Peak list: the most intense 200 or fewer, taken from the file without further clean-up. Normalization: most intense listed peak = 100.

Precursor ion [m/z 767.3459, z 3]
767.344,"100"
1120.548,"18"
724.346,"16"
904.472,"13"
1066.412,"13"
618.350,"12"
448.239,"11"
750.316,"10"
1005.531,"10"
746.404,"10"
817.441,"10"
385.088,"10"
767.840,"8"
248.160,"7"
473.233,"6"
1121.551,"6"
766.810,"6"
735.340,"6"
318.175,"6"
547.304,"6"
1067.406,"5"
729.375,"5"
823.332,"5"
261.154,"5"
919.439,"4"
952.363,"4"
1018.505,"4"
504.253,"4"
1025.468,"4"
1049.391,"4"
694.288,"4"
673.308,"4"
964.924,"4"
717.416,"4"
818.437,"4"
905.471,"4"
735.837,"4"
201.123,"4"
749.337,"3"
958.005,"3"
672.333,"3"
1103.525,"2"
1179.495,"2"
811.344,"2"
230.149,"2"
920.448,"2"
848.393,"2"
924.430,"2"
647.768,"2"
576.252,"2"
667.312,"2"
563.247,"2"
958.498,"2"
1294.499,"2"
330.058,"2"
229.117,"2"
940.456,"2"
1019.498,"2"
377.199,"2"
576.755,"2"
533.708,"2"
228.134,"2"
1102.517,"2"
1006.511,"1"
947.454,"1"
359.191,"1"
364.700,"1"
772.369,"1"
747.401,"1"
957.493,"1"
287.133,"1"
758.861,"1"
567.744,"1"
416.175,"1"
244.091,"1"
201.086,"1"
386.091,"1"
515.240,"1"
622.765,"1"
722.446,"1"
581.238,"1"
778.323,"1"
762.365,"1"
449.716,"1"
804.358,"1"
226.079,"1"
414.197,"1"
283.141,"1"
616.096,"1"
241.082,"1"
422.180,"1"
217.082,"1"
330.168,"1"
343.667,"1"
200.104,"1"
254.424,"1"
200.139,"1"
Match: TKSDMMEENIDTSAQAVAETK picked at isotope +1 0.90
PTMs: none
Matched intensity: 41%
Cleavages seen: 16 of 20
Species: Homo sapiens
Observed mass: 2299.016 Da (M+1 peak)
Ions assigned: internal AQ 200.104, internal NI-CO 200.139, internal AE 201.086, internal ID-CO 201.123, internal DT 217.082, internal EN-H2O 226.079, internal NI 228.134, internal ID 229.117, b(2)+ 230.149, internal EN 244.091, y(2)+ 248.160, internal SAQ 287.133, internal IDT 330.168, y(3)-H2O+ 359.191, y(7)-H2O++ 364.700, y(3)+ 377.199, b(4)-H2O+ 414.197, y(4)+ 448.239, b(9)++ 533.708, y(5)+ 547.304, b(5)+ 563.247, y(6)+ 618.350, b(11)++ 647.768, b(6)+ 694.288, y(7)-NH3+ 729.375, y(7)+ 746.404, y(7)+ iso1 747.401, y(8)+ 817.441, y(8)+ iso1 818.437, b(7)+ 823.332, y(9)+ 904.472, y(9)+ iso1 905.471, b(8)+ 952.363, y(10)+ 1005.531, b(9)-NH3+ 1049.391, b(9)+ 1066.412, b(9)+ iso1 1067.406, y(11)-NH3+ 1103.525, y(11)+ 1120.548, y(11)+ iso1 1121.551, b(10)+ 1179.495

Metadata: The specimen is from Homo sapiens. The proteins had been digested by trypsin. Peptides were fragmented with HCD.